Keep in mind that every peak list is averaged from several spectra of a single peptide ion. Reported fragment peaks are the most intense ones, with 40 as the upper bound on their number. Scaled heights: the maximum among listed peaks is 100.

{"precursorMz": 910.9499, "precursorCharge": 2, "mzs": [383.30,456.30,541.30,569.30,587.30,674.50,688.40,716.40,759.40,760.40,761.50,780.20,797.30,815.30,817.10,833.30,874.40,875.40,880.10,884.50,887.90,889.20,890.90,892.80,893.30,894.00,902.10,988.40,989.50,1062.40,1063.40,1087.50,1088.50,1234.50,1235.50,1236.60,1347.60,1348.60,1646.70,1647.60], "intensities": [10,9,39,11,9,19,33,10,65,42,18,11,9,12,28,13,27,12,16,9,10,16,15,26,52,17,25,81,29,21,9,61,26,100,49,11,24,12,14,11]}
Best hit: TSLGDIFVNDAFGTAHR
Estimated probability: 99%
Mods: none; Chemical formula: C80H121N23O26; Intensity explained: 74%; Cleavages seen: 11 of 16; Order taken from the database: T1-S2, L3-D5, G13-T14, A15-H16
Fragment ions: 383.30 y3 | 456.30 b5-H2O | 541.30 y5 | 569.30 b6-H2O | 587.30 b6 | 674.50 y12++ | 688.40 y6 | 716.40 b7-H2O | 759.40 y7 | 817.10 y15++ | 833.30 b8 | 874.40 y8 | 875.40 y8 13C | 902.10 precursor-H2O++ | 988.40 y9 | 989.50 y9 13C | 1062.40 b10 | 1063.40 b10 13C | 1087.50 y10 | 1088.50 y10 13C | 1234.50 y11 | 1235.50 y11 13C | 1347.60 y12 | 1348.60 y12 13C | 1646.70 b16 | 1647.60 b16 13C

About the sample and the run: Sample from Schizosaccharomyces pombe. Fragmentation type: CID. The fragment scans are low resolution (about ±0.5 m/z).